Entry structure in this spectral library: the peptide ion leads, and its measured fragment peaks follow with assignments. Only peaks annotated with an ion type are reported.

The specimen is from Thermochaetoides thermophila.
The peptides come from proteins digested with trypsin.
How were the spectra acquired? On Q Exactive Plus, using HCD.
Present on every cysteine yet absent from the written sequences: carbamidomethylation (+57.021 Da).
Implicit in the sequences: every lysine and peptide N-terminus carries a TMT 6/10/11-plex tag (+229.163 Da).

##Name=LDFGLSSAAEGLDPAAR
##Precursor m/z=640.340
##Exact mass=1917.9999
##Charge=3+
M/Z          intensity    annotation
414.245      999          y4
662.370      756          b4
699.377      453          y7
775.454      315          b5
828.420      265          y8
931.508      225          b7-18
899.457      218          y9
844.475      147          b6-18
862.485      116          b6
529.271      112          y5
949.518      112          b7
1020.555     105          b8
230.170      97           intact tag
175.118      95           y1
747.460      86           a5
458.282      84           b2
605.348      73           b3
642.354      72           y6
343.253      64           b1
397.218      63           y4-17
201.087      57           int. AE
1002.545     53           b8-18
810.410      46           y8-18
970.493      46           y10
1091.587     46           b9
120.080      41           imm. F
173.092      30           int. AE-28
Assignment confidence: 99%

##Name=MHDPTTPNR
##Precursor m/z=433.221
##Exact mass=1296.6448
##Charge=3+
M/Z          intensity    annotation
613.295      999          b3
361.209      838          b1
307.151      716          b3(2+)
685.361      707          y6
386.213      658          y3
588.308      643          y5
110.071      617          imm. H
249.638      568          b2(2+)
487.261      470          y4
230.169      394          intact tag
498.267      332          b2
175.118      294          y1
369.186      249          y3-17
333.215      201          a1
470.274      122          a2
181.096      115          int. PT-18
171.112      111          int. PT-28
272.134      104          y2-17
212.102      90           int. PN
470.239      87           y4-17
397.194      86           b5-18(2+)
343.185      85           y6(2+)
199.107      84           int. PT
667.351      81           y6-18
185.091      56           int. DP-28
355.677      56           b4(2+)
253.092      53           int. HD
289.160      51           y2
570.297      50           y5-18
213.087      44           int. DP
193.610      44           y3(2+)
406.199      43           b5(2+)
Assignment confidence: 99%

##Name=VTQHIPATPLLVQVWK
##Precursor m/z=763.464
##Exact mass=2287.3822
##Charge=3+
M/Z          intensity    annotation
808.486      999          b5
695.402      738          b4
562.354      719          y2
661.423      431          y3
789.484      427          y4
888.548      405          y5
376.274      387          y1
348.204      365          b4(2+)
644.383      304          b10(2+)
558.343      302          b3
230.169      280          intact tag
1211.764     250          y8
404.746      226          b5(2+)
700.926      192          b11(2+)
110.071      190          imm. H
1001.634     164          y6
530.309      153          b8-18(2+)
211.144      140          int. IP
270.144      138          int. PAT
324.227      137          int. PLL
772.452      131          y4-17
539.315      125          b8(2+)
1077.623     116          b8
1480.892     110          y11
593.365      89           int. PATPLL
667.408      88           a4
780.492      85           a5
488.792      84           b7(2+)
750.460      83           b12(2+)
252.133      81           int. PAT-18
976.574      78           b7
169.096      77           int. PA
228.134      76           int. VQ
Assignment confidence: 99%

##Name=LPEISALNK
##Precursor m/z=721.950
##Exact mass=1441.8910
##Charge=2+
M/Z          intensity    annotation
1100.649     999          y8
230.170      805          intact tag
343.253      715          b1
315.258      376          a1
376.275      269          y1
761.471      256          y5
490.318      194          y2
874.555      122          y6
569.348      119          b3
603.401      118          y3
713.441      74           parent-17(2+)
227.102      71           int. PE
682.436      60           b4
840.501      57           b6
550.828      49           y8(2+)
1083.627     46           y8-17
953.594      46           b7
1067.628     42           b8
1003.604     42           y7
340.184      40           int. PEI
769.464      39           b5
Assignment confidence: 99%